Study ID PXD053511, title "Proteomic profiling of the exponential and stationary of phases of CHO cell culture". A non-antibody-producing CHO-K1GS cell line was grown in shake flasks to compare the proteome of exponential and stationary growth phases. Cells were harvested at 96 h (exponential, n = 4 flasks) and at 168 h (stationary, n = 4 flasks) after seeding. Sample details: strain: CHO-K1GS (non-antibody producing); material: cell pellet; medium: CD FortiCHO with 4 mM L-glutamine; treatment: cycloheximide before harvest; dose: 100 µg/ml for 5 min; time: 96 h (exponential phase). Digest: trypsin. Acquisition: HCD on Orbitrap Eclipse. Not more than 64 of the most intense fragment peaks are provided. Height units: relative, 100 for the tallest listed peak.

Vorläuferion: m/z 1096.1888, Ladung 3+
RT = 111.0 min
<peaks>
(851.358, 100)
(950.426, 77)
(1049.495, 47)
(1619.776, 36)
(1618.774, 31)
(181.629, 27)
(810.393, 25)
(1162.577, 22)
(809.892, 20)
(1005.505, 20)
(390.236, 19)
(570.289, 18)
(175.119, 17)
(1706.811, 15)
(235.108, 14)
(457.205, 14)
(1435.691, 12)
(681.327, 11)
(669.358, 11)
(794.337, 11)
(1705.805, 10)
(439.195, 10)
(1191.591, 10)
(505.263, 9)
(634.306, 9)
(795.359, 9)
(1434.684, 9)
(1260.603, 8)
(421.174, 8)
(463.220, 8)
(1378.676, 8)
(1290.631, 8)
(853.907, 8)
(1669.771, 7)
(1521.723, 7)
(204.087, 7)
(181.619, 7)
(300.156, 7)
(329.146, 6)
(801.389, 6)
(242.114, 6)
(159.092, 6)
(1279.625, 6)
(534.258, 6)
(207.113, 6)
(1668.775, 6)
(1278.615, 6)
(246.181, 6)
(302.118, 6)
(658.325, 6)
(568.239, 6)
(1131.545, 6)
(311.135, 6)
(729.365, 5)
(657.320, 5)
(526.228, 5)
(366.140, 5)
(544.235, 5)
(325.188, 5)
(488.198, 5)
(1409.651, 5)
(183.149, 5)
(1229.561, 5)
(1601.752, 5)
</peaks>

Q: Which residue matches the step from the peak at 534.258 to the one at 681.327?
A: For a gap of 147.069, the match is phenylalanine (F), with residue mass 147.068.

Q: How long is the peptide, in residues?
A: 32 amino acid residues.

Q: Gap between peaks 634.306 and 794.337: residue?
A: Here the gap is 160.031, a match for cysteine (C) with carbamidomethylation with its residue mass of 160.031.

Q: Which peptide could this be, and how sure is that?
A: YALDAFGGPIWSMTASPSGSQLVVGC(+57.02)EDGSVK
Match confidence: firm, 99%
Alternative assignments: -

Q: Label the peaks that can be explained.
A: 851.358 is y8, 950.426 is y9, 1049.495 is y10, 1619.776 is y16 M+1, 1618.774 is y16, 810.393 is y16++ M+1, 1162.577 is y11, 809.892 is y16++, 1005.505 is b10, 390.236 is y4, 570.289 is int. PSGSQL, 1706.811 is y17 M+1, 235.108 is b2, 457.205 is int. PSGSQ, 1435.691 is y14 M+1, 681.327 is b6, 794.337 is y7, 1705.805 is y17, 1191.591 is b11, 505.263 is y5, 634.306 is y6, 1434.684 is y14, 1260.603 is b12-H2O, 463.220 is b4, 1290.631 is y12, 1669.771 is b16 M+1, 1521.723 is y15, 300.156 is int. ALD, 329.146 is int. SPSG, 242.114 is int. PSG, 159.092 is imm. W, 1279.625 is b12 M+1, 534.258 is b5, 207.113 is a2, 1668.775 is b16, 1278.615 is b12, 246.181 is y2, 325.188 is int. GGPI, 1409.651 is b13, 1601.752 is y16-NH3